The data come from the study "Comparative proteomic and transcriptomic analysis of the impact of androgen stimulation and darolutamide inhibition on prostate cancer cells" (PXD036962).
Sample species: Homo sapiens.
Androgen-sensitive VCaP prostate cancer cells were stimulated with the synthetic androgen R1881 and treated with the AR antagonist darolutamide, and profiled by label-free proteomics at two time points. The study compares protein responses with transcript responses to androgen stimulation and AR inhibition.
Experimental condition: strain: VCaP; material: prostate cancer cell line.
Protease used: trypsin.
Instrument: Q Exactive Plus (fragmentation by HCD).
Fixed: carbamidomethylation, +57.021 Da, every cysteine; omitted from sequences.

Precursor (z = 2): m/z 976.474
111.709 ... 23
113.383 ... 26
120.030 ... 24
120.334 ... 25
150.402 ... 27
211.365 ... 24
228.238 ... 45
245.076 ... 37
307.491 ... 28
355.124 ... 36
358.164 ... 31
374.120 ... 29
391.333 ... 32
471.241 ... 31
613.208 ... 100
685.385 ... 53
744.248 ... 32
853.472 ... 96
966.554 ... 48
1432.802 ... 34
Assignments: 245.076 internal-DE, 355.124 b3, 374.120 internal-DEE, 613.208 b5, 685.385 y7, 744.248 b6, 853.472 y9, 966.554 y10
Ranking:
* [Gln->pyro-Glu]-QQDEEMLELPAPAEVAAK - 0.90
Chemical formula: C84H134N20O31S | Monoisotopic mass: 1950.9245 Da | Intensity explained: 55% | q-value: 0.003 | Species: Homo sapiens | Order not shown by the fragments: Q1-D3, L7-E8, P10-A11, P12-K18